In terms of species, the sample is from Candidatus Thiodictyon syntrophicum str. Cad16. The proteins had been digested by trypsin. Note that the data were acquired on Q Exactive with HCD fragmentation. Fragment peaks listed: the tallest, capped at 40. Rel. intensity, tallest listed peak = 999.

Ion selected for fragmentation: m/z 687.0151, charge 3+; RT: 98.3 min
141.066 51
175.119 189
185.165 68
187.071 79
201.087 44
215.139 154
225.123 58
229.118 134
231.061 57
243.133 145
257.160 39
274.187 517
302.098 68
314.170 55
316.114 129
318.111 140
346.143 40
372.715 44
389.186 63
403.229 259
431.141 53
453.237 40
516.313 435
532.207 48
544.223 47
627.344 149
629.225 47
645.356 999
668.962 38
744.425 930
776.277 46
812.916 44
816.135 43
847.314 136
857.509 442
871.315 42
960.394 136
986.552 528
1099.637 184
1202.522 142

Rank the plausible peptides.
1) ADMVDDAELLELVELEVR - 99%

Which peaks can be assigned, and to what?
| m/z | ion |
|---|---|
| 175.12 | y1 |
| 187.07 | b2 |
| 201.09 | int AE |
| 215.14 | int EL-CO |
| 225.12 | int EL-H2O |
| 229.12 | int VE |
| 231.06 | int DD |
| 243.13 | int EL |
| 257.16 | y2-NH3 |
| 274.19 | y2 |
| 302.10 | int DDA |
| 314.17 | int AEL |
| 316.11 | int DAE |
| 318.11 | b3 |
| 346.14 | int DMV |
| 372.72 | y6^2 |
| 403.23 | y3 |
| 431.14 | int DDAE |
| 516.31 | y4 |
| 532.21 | b5 |
| 627.34 | y5-H2O |
| 629.23 | b6-H2O |
| 645.36 | y5 |
| 744.43 | y6 |
| 847.31 | b8 |
| 857.51 | y7 |
| 960.39 | b9 |
| 986.55 | y8 |
| 1099.64 | y9 |
| 1202.52 | b11 |

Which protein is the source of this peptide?
Elongation factor Tu (tuf, A0A2K8UDK2), residues 138 to 155.